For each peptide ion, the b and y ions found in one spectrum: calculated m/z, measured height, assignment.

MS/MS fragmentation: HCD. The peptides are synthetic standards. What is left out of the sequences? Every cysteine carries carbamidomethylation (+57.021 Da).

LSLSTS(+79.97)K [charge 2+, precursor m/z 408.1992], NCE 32
147.113, 41 "y1"
201.123, 100 "b2"
314.111, 11 "y2"
415.159, 4 "y3"
502.191, 25 "y4"
615.275, 20 "y5"
702.307, 41 "y6"

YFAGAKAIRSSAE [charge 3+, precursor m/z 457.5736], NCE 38
148.060, 30 "y1"
219.098, 4 "y2"
311.139, 9 "b2"
393.162, 2 "y4"
431.243, 16 "y8++"
466.762, 6 "y9++"
495.272, 17 "y10++"
530.791, 26 "y11++"
549.263, 15 "y5"
604.325, 13 "y12++"
662.347, 38 "y6"
733.384, 100 "y7"
861.479, 26 "y8"
932.516, 7 "y9"
989.537, 18 "y10"
1060.575, 5 "y11"

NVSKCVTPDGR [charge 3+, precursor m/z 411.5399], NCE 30
175.119, 6 "y1"
214.119, 12 "b2"
222.614, 24 "y4++"
232.140, 67 "y2"
273.138, 2 "y5++"
347.167, 25 "y3"
429.246, 2 "b4"
444.220, 100 "y4"
466.735, 4 "y8++"
501.240, 6 "b9++"
510.251, 8 "y9++"
545.268, 15 "y5"
559.785, 2 "y10++"
589.276, 8 "b5"
644.336, 14 "y6"
688.345, 6 "b6"
804.367, 22 "y7"

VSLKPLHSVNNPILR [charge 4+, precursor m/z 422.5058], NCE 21
175.119, 4 "y1"
187.108, 4 "b2"
249.674, 46 "y4++"
288.203, 50 "y2"
306.695, 1 "y5++"
359.213, 2 "b10+++"
388.245, 2 "b7++"
397.228, 3 "b11+++"
401.287, 26 "y3"
431.761, 4 "b8++"
481.295, 3 "b9++"
498.340, 21 "y4"
529.982, 3 "y14+++"
538.317, 30 "b10++"
581.838, 3 "y10++"
595.338, 100 "b11++"
643.864, 2 "b12++"
775.482, 2 "b7"

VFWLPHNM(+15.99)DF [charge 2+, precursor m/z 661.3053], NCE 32
166.086, 8 "y1"
247.144, 22 "b2"
281.113, 3 "y2"
428.149, 1 "y3"
433.223, 14 "b3"
542.192, 12 "y4"
546.307, 3 "b4"
679.250, 23 "y5"
776.303, 100 "y6"
889.387, 17 "y7"
1075.467, 14 "y8"
1222.535, 2 "y9"

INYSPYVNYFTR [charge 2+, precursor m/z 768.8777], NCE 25
175.119, 2 "y1"
228.134, 71 "b2"
276.167, 2 "y2"
391.198, 30 "b3"
423.235, 5 "y3"
478.230, 20 "b4"
530.267, 36 "y8++"
573.783, 10 "y9++"
586.298, 5 "y4"
655.314, 3 "y10++"
700.341, 14 "y5"
712.336, 1 "y11++"
799.410, 7 "y6"
837.414, 1 "b7"
962.473, 5 "y7"
1059.526, 100 "y8"
1146.558, 34 "y9"
1309.621, 23 "y10"
1423.664, 3 "y11"

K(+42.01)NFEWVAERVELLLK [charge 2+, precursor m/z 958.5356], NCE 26
147.113, 11 "y1"
260.197, 50 "y2"
285.156, 16 "b2"
373.281, 15 "y3"
432.224, 18 "b3"
486.365, 31 "y4"
561.267, 11 "b4"
715.857, 68 "b11++"
772.399, 100 "b12++"
828.941, 46 "b13++"
846.414, 10 "b6"
885.483, 14 "b14++"
917.452, 11 "b7"
1070.657, 31 "y9"
1169.725, 15 "y10"
1355.805, 26 "y11"
1430.706, 16 "b11"
1484.847, 14 "y12"
1543.790, 17 "b12"
1631.916, 17 "y13"
1656.874, 48 "b13"
1769.958, 30 "b14"